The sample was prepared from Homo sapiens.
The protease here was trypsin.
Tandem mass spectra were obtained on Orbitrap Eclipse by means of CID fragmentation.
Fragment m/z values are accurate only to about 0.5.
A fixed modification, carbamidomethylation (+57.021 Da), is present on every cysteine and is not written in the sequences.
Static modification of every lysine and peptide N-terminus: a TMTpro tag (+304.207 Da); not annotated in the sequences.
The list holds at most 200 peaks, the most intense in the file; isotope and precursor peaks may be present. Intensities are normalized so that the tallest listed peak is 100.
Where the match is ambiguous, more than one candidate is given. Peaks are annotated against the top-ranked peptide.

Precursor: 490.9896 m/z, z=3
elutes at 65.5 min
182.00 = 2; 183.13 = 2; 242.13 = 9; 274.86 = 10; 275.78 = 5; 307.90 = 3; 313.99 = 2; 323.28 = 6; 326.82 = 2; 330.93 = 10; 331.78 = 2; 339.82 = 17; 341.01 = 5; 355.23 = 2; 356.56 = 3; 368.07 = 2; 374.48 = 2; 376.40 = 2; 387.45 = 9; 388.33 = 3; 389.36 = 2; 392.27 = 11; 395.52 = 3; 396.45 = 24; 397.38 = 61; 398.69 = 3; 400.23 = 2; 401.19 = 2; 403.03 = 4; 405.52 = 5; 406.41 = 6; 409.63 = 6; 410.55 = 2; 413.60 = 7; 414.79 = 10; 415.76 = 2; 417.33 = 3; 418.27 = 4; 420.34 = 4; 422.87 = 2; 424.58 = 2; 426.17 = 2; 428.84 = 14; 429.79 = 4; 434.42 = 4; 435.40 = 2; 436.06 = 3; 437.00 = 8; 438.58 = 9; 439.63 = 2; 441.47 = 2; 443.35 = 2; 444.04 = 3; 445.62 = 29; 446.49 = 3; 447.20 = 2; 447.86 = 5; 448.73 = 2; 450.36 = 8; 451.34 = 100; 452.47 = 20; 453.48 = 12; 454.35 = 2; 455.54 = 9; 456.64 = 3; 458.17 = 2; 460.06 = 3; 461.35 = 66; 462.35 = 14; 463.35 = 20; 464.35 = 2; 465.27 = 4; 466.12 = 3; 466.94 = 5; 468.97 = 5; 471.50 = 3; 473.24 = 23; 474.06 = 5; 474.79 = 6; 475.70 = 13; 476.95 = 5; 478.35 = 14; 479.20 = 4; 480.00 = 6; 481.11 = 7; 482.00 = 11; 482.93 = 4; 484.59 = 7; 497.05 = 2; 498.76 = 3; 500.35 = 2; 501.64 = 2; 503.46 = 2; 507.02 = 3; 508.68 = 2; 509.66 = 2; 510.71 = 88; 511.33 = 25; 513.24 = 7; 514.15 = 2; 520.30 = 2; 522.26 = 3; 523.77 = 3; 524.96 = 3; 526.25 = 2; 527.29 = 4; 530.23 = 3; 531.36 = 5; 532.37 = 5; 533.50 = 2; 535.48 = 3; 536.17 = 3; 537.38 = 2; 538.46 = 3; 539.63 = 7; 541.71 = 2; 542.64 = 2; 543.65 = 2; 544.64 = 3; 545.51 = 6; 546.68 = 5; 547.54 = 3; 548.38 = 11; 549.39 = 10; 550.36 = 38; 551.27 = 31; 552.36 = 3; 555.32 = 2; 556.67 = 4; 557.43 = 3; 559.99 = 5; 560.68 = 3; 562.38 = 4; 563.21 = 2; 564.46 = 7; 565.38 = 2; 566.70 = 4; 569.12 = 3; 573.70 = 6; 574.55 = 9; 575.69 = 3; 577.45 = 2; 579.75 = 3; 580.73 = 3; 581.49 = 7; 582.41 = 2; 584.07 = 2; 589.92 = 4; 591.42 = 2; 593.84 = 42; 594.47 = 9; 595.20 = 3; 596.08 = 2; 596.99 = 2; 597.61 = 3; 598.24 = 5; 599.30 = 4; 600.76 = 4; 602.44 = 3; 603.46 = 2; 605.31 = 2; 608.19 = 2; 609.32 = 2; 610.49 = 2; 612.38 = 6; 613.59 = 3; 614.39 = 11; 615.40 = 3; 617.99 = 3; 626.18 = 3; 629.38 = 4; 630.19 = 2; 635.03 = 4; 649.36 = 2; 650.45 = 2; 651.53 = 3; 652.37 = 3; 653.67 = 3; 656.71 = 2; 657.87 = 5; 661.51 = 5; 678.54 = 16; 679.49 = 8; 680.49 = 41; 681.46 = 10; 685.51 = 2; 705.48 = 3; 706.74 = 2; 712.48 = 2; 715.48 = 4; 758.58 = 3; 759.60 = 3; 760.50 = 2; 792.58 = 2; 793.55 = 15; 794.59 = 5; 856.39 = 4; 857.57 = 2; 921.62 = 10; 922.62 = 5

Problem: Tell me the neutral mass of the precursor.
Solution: It is 1469.947 Da, since (m/z − 1.00728) × 3 gives that value.

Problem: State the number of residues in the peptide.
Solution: 7 residues long.

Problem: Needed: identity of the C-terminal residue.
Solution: Lysine (K)

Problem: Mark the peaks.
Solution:
y1: 451.34
y2: 550.36
y3: 678.54
y3^2+: 339.82
y4^2+: 396.45
b3: 680.49
b4: 793.55
b4^2+: 397.38
b5: 921.62
b5^2+: 461.35
b6^2+: 510.71
y1 isotope: 452.47
y3 isotope: 679.49
b3 isotope: 681.46
b4 isotope: 794.59
b5 isotope: 922.62

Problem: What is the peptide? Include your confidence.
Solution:
- YIVIQVK 95%

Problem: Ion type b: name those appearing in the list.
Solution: b3, b4, b5 and b6.

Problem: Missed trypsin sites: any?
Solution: None were missed.